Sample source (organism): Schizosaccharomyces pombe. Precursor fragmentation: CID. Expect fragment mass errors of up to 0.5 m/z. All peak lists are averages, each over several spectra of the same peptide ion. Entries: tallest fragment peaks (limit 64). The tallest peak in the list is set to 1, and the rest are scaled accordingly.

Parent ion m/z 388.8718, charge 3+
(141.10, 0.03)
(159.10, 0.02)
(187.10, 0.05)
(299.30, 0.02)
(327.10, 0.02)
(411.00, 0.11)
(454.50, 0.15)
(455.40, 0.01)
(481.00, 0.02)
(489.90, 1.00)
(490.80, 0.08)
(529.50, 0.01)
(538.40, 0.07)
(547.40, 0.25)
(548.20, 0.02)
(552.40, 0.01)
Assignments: 411.00 -> y7 2+, 454.50 -> y8 2+ +S, 489.90 -> y9 2+ +A, 547.40 -> y10 2+ +D, 187.10 -> b2 +AD, 481.00 -> y9-H2O 2+, 538.40 -> y10-H2O 2+
Top candidate: ADASAVEAFRK - 90%
PTMs: none | Molecular formula: C50H81N15O17 | Matched intensity: 88% | Bonds covered: 4 of 10 | Protein match: Phosphoglycerate kinase (pgk1, O60101) | Protein positions: 140-150 | Taxon: Schizosaccharomyces pombe